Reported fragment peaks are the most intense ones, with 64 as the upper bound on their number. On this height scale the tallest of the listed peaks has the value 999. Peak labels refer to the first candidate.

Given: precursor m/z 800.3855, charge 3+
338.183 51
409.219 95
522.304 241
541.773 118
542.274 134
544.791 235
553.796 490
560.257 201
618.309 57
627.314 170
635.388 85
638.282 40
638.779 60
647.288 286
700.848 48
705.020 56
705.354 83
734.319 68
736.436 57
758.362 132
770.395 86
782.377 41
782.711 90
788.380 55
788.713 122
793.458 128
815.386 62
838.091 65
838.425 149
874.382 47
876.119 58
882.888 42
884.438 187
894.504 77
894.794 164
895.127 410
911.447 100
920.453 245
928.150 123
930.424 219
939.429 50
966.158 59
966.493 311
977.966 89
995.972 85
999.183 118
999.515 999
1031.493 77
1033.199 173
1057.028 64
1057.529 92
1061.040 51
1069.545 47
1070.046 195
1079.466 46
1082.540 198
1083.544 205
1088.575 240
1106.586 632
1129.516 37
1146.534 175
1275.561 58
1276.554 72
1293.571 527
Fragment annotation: y(2) +YR 338.183, y(3) +A 409.219, y(4) +I 522.304, y(5) +I 635.388, y(6) +T 736.436, y(7) +G 793.458, y(8) +T 894.504, y(10) +PD 1106.586, y(10)^2 553.796, y(11)^2 +M(ox) 627.314, y(12)^2 +F 700.848, y(13)^2 +D 758.362, y(14)^2 +N 815.386, y(16)^2 +PL 920.453, y(17)^2 +D 977.966, b(5) 560.257, b(7) +PL 770.395, b(8) +N 884.438, b(10) +DF 1146.534, b(11) +M(ox) 1293.571, y(10)-H2O 1088.575, y(10)-H2O^2 544.791, y(11)-H2O^2 618.309, y(16)-H2O^2 911.447, b(10)-NH3 1129.516, b(11)-H2O 1275.561, int(PLNDFM(ox)) 734.319, b(11)-H2O isotope 1276.554
First choice: ITTEDPLNDFM(ox)PDTGTIIAYR
Chance of being right: 99%
Molecular formula: C105H163N25O37S; Calculated mass: 2398.1362 Da; Share of listed intensity explained: 48%; Cleavages seen: 14 of 20; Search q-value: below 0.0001; Source protein: Pyruvate carboxylase (pycA, A0A0H3JRU9); Location: 347-367; Taxon: Staphylococcus aureus

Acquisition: Sample source (organism): Staphylococcus aureus. Protease: trypsin. MS/MS on LTQ Orbitrap, fragmentation by CID.